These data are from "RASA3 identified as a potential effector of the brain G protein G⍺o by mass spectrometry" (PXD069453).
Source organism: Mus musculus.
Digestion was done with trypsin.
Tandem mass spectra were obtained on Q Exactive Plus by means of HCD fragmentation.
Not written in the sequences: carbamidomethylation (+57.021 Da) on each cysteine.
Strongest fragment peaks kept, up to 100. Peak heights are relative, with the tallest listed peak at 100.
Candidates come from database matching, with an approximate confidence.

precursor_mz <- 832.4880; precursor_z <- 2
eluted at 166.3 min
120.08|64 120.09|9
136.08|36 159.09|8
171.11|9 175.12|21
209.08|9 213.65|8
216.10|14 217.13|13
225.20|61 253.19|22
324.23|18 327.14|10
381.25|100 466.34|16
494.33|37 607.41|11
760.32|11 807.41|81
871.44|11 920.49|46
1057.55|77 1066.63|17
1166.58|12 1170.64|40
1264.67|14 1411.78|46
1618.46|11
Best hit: [Delta:H(2)C(2)]-ILAGILHLGNVGFASR (0.90)
Mods: an acetaldehyde adduct on the N-terminus
Bond coverage: 8 of 15
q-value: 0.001
Precursor neutral mass: 1662.961 Da
What each peak is: 120.08 is imm. F | 171.11 is internal GI | 175.12 is y1 | 225.20 is a2 | 253.19 is b2 | 324.23 is b3 | 381.25 is b4 | 466.34 is a5 | 494.33 is b5 | 607.41 is b6 | 807.41 is y8 | 920.49 is y9 | 1057.55 is y10 | 1170.64 is y11 | 1411.78 is y14